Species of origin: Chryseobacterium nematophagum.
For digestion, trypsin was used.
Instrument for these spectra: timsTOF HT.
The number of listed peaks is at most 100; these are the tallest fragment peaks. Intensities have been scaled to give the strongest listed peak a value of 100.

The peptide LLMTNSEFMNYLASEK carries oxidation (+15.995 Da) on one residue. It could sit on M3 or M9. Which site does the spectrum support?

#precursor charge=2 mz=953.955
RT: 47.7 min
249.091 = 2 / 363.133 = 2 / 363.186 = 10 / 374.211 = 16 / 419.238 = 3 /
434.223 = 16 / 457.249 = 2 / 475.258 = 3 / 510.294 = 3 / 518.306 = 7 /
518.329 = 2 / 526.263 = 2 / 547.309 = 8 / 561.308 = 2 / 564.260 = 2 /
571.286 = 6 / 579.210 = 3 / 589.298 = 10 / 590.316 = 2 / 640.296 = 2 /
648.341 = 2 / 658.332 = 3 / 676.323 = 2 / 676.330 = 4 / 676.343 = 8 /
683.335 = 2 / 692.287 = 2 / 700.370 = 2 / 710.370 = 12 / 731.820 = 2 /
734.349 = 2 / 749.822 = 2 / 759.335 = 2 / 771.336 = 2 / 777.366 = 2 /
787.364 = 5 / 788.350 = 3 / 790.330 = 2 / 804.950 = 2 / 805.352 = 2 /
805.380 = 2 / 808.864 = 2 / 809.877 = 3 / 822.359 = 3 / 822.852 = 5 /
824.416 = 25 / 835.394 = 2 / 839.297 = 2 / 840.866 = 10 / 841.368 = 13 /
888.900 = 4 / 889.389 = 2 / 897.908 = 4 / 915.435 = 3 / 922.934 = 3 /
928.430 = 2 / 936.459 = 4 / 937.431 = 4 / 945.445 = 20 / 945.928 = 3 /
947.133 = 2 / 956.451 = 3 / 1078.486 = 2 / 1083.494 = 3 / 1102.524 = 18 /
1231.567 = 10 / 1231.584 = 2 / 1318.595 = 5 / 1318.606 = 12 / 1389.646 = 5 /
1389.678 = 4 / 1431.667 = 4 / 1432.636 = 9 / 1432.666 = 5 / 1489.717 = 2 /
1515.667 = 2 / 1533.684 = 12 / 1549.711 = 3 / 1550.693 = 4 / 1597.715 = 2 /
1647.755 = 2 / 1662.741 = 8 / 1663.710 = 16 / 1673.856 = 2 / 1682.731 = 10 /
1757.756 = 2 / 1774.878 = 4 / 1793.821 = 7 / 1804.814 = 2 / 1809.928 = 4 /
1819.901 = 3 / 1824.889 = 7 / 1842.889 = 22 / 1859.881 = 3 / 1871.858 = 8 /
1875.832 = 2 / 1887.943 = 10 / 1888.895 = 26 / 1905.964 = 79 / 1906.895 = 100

The residue carrying it is M3: LLM(ox)TNSEFMNYLASEK. There is a fit between b3 at 374.211, y9 at 1102.524 and y13 at 1533.684 and M3, and none between b3 at 374.211, y9 at 1102.524 and y13 at 1533.684 and M9.

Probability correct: 99%
Peak identities:
1906.90: prec
824.42: y7
945.45: prec-NH3 2+
1102.52: y9
434.22: y4
374.21: b3
1663.71: y14-NH3
841.37: y14 2+ isotope
710.37: y6
1533.68: y13
840.87: y14 2+
363.19: y3
1231.57: y10
589.30: b5
1432.64: y12
547.31: y5
1793.82: y15
571.29: b5-H2O
1318.60: y11
787.36: b7-H2O
888.90: y15-NH3 2+
937.43: y8-H2O
676.33: b6
788.35: b7-NH3
475.26: b4
658.33: b6-H2O
1083.49: b9
805.38: b7
561.31: a5
1515.67: y13-H2O
363.13: int(M(ox)TN)
648.34: a6
808.86: y14-CH4SO 2+
457.25: b4-H2O